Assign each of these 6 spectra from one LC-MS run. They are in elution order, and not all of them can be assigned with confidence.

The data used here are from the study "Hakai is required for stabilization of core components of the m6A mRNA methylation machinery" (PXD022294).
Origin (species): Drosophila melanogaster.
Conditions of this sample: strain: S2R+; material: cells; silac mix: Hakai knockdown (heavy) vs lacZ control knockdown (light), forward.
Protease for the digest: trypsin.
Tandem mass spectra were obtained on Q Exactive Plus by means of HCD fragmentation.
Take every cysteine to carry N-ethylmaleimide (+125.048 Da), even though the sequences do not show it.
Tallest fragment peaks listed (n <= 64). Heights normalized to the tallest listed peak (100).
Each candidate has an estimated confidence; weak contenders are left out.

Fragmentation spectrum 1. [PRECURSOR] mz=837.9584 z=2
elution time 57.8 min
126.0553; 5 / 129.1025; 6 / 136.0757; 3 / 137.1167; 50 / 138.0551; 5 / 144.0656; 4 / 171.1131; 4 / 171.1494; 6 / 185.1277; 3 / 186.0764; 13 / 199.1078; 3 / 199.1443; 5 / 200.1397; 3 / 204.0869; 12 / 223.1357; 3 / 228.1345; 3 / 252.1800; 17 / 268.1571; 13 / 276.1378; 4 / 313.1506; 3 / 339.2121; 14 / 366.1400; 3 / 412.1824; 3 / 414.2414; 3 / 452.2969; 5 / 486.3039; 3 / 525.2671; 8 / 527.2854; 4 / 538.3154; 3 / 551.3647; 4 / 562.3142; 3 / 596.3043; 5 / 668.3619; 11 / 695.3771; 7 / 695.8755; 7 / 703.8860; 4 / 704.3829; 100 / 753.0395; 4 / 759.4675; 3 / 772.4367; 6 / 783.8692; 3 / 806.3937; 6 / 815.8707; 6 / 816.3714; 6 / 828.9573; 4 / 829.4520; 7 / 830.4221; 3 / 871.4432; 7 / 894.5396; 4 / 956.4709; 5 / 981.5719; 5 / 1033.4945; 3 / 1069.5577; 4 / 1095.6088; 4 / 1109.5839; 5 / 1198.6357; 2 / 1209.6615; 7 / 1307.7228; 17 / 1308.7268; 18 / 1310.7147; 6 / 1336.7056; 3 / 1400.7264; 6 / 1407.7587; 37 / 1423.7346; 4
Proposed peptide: MK(+8)PTNNSTLEVISPK(+8) [99%]
Labelled peaks:
  252.1800 y(2)
  339.2121 y(3)
  452.2969 y(4)
  551.3647 y(5)
  894.5396 y(8)
  981.5719 y(9)
  1095.6088 y(10)
  1209.6615 y(11)
  1310.7147 y(12)
  1407.7587 y(13)
  704.3829 y(13)²⁺
  772.4367 y(14)²⁺
  268.1571 b(2)
  1336.7056 b(12)
  1423.7346 b(13)
  137.1167 y(1)-H2O
  695.3771 y(13)-H2O²⁺
  695.8755 y(13)-NH3²⁺
  828.9573 p-H2O²⁺
  829.4520 p-NH3²⁺
  171.1131 int PT-CO
  199.1078 int PT
  313.1506 int PTN

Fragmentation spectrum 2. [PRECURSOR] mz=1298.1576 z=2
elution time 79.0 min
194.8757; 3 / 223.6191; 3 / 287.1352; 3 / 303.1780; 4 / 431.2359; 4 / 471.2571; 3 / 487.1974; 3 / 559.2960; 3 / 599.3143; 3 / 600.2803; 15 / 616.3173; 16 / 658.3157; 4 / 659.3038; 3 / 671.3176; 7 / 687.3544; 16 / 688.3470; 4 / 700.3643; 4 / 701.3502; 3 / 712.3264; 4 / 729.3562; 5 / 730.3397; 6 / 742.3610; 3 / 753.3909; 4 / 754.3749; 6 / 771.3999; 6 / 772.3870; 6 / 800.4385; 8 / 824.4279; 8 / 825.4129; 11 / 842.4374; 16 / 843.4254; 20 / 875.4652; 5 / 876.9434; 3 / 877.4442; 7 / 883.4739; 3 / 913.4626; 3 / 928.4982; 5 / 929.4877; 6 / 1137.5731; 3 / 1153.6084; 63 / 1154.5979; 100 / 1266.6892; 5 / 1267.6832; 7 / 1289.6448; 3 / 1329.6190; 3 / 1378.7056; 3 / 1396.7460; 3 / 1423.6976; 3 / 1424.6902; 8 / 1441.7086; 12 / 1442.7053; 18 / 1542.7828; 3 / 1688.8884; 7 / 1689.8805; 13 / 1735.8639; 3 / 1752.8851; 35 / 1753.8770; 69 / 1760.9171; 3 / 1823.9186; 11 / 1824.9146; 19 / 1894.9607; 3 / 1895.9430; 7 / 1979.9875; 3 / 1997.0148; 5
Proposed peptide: AITGQQTAAPNM(ox)QIPGAQ(deam)IAGGAQQR [80%]; or AITGQQTAAPNM(ox)Q(deam)IPGAQIAGGAQQR [10%]
Labelled peaks for the first candidate:
  303.1780 y(2)
  431.2359 y(3)
  559.2960 y(5)
  616.3173 y(6)
  687.3544 y(7)
  800.4385 y(8)
  929.4877 y(9)
  1154.5979 y(12)
  1267.6832 y(13)
  1542.7828 y(15)
  1753.8770 y(17)
  877.4442 y(17)²⁺
  1824.9146 y(18)
  1895.9430 y(19)
  1997.0148 y(20)
  471.2571 b(5)
  599.3143 b(6)
  700.3643 b(7)
  771.3999 b(8)
  842.4374 b(9)
  1441.7086 b(14)
  1979.9875 b(20)
  1137.5731 y(12)-NH3
  1378.7056 y(14)-NH3
  1689.8805 y(17)-CH4SO
  1760.9171 y(18)-CH4SO
  753.3909 b(8)-H2O
  754.3749 b(8)-NH3
  824.4279 b(9)-H2O
  825.4129 b(9)-NH3
  1423.6976 b(14)-H2O
  1424.6902 b(14)-NH3
  1289.6448 p-NH3²⁺
  287.1352 int TGQ
  487.1974 int PNM(ox)Q
  600.2803 int PNM(ox)QI
  1442.7053 b(14) 13C

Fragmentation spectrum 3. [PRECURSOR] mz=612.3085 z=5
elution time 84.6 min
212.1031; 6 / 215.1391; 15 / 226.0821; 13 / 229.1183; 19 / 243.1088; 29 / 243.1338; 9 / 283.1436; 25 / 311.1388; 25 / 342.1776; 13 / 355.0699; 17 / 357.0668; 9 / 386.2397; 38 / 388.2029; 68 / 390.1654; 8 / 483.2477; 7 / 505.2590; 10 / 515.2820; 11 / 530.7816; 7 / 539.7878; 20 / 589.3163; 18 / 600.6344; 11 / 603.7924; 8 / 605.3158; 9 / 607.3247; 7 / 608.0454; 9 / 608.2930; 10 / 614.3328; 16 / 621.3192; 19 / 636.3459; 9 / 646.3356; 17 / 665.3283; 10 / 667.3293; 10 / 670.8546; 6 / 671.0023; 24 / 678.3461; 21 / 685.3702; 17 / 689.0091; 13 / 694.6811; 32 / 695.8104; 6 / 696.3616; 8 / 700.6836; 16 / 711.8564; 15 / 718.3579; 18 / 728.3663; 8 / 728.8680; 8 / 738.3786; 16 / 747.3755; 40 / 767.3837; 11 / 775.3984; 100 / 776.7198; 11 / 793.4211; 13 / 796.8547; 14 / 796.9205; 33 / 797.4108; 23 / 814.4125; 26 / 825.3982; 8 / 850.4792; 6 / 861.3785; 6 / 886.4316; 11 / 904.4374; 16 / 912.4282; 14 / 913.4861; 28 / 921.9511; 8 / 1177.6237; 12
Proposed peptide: HAGKEPFPTIYVDTKDPNAAEPYEPAAK with an M+1 precursor [98%]
Labelled peaks:
  386.2397 y(4)
  515.2820 y(5)
  678.3461 y(6)
  775.3984 y(7)
  388.2029 y(7)²⁺
  904.4374 y(8)
  767.3837 b(7)
  483.2477 b(9)²⁺
  539.7878 b(10)²⁺
  621.3192 b(11)²⁺
  670.8546 b(12)²⁺
  728.3663 b(13)²⁺
  600.6344 b(16)³⁺
  671.0023 b(18)³⁺
  694.6811 b(19)³⁺
  718.3579 b(20)³⁺
  886.4316 y(8)-H2O
  530.7816 b(10)-H2O²⁺
  212.1031 int PN
  215.1391 int TI
  390.1654 int EPY
  728.8680 b(13)²⁺ 13C

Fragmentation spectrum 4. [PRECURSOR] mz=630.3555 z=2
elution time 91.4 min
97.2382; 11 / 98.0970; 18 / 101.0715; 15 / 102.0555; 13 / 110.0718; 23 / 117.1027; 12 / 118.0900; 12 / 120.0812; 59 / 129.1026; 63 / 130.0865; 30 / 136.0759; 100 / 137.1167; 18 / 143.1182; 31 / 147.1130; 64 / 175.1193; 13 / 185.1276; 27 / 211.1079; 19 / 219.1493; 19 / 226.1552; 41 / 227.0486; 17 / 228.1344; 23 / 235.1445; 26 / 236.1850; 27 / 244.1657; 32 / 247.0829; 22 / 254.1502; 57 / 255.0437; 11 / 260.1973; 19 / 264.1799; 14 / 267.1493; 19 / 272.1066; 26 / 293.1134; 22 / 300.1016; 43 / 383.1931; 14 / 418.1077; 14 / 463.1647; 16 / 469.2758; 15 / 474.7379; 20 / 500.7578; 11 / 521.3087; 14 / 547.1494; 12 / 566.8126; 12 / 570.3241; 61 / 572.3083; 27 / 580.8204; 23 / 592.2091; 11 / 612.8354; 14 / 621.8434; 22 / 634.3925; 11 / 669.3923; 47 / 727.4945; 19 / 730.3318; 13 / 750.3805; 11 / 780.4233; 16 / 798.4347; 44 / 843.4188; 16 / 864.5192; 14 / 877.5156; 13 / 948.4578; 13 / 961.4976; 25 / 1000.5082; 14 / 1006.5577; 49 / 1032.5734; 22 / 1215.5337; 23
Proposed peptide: (+26)-VQEDKLNFLK [75%]
Labelled peaks:
  147.1130 y(1)
  260.1973 y(2)
  521.3087 y(4)
  634.3925 y(5)
  877.5156 y(7)
  1006.5577 y(8)
  254.1502 b(2)
  383.1931 b(3)
  1000.5082 b(8)
  500.7578 b(8)²⁺
  129.1026 y(1)-H2O
  130.0865 y(1)-NH3
  98.0970 a(1)
  226.1552 a(2)
  621.8434 p-NH3²⁺
  101.0715 imm. Q
  102.0555 imm. E
  120.0812 imm. F

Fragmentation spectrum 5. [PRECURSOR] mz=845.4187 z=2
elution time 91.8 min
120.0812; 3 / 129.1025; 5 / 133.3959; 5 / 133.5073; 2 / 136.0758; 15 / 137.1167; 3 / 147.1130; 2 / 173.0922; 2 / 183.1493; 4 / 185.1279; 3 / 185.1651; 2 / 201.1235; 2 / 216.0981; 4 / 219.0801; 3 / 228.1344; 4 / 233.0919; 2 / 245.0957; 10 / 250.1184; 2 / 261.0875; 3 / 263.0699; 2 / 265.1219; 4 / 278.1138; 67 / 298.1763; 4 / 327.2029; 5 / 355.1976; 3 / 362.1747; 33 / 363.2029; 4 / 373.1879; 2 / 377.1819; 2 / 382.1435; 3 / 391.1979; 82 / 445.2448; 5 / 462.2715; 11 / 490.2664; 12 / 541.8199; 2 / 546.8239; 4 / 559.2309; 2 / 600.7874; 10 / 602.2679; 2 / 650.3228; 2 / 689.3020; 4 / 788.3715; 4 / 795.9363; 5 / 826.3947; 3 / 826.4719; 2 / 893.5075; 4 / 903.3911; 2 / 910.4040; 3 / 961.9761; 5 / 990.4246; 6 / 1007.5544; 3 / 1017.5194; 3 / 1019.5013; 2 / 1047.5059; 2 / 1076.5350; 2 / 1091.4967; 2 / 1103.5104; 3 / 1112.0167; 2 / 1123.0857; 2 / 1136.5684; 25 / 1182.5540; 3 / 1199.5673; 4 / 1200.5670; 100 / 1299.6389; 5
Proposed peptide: YNLVPISDVSGM(ox)ENK(+8) [99%]
Labelled peaks:
  602.2679 y(5)
  689.3020 y(6)
  788.3715 y(7)
  903.3911 y(8)
  990.4246 y(9)
  1103.5104 y(10)
  1200.5670 y(11)
  600.7874 y(11)²⁺
  1299.6389 y(12)
  650.3228 y(12)²⁺
  278.1138 b(2)
  391.1979 b(3)
  490.2664 b(4)
  137.1167 y(1)-H2O
  1136.5684 y(11)-CH4SO
  1182.5540 y(11)-H2O
  261.0875 b(2)-NH3
  373.1879 b(3)-H2O
  250.1184 a(2)
  363.2029 a(3)
  462.2715 a(4)
  201.1235 int IS
  228.1344 int NL
  298.1763 int PIS
  327.2029 int NLV
  136.0758 imm. Y

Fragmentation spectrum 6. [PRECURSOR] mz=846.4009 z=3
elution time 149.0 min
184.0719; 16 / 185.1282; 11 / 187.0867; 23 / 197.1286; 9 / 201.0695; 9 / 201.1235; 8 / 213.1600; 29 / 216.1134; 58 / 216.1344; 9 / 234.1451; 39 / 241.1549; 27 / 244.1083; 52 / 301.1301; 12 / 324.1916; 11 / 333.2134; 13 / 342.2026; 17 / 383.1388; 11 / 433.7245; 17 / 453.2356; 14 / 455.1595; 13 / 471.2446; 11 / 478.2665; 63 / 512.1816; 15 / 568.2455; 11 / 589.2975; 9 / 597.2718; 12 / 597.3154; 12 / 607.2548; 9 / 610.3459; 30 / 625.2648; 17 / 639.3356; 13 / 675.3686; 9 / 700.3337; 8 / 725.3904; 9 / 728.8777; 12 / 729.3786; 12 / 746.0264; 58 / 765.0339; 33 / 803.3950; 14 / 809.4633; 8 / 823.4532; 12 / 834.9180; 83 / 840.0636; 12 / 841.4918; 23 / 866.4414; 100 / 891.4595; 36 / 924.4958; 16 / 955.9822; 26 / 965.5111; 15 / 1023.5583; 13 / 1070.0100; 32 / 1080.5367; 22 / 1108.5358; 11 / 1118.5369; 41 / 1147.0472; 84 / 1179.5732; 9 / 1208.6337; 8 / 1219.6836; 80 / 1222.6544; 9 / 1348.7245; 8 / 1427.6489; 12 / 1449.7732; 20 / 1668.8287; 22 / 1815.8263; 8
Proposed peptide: GWGPCELPDTFKDVPYQPFSK with an M+1 precursor [99%]
Labelled peaks:
  234.1451 y(2)
  478.2665 y(4)
  866.4414 y(7)
  433.7245 y(7)²⁺
  965.5111 y(8)
  1080.5367 y(9)
  1208.6337 y(10)
  728.8777 y(12)²⁺
  1668.8287 y(14)
  834.9180 y(14)²⁺
  891.4595 y(15)²⁺
  955.9822 y(16)²⁺
  1070.0100 y(17)²⁺
  1118.5369 y(18)²⁺
  746.0264 y(18)³⁺
  1147.0472 y(19)²⁺
  765.0339 y(19)³⁺
  244.1083 b(2)
  301.1301 b(3)
  216.1344 y(2)-H2O
  589.2975 y(5)-NH3
  216.1134 a(2)
  840.0636 p-H2O³⁺
  197.1286 int VP
  383.1388 int GPC
  455.1595 int PCE
  512.1816 int GPCE
  568.2455 int PCEL
  729.3786 y(12)²⁺ 13C